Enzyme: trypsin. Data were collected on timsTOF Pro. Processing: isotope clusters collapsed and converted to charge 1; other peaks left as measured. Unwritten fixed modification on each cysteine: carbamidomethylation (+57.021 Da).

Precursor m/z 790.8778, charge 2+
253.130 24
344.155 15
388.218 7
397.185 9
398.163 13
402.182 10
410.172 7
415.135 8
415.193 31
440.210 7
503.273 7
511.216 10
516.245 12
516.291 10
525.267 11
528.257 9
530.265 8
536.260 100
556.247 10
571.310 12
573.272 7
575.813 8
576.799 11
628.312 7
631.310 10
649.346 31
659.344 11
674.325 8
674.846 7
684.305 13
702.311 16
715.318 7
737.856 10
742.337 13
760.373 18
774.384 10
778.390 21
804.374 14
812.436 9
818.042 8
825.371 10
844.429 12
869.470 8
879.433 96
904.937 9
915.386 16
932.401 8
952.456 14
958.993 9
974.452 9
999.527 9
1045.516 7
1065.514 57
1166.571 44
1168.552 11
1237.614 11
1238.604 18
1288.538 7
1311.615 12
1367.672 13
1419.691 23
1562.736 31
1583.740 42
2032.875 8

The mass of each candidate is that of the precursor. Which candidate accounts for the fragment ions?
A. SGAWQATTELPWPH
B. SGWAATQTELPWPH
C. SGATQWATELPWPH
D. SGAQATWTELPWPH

Option D: SGAQATWTELPWPH. b and y ions matched in the spectrum: 8 for A, 8 for B, 7 for C and 13 for D.

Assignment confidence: firm
Annotation:
253.130: y_2
344.155: b_4
397.185: b_5-H2O
398.163: b_5-NH3
415.193: b_5
516.245: b_6
530.265: int(WTEL)
536.260: y_4
649.346: y_5
674.325: y_11-H2O²⁺
684.305: b_7-H2O
702.311: b_7
760.373: y_6-H2O
778.390: y_6
879.433: y_7
915.386: b_9-NH3
932.401: b_9
1065.514: y_8
1166.571: y_9
1237.614: y_10
1311.615: b_12-NH3
1419.691: y_12-NH3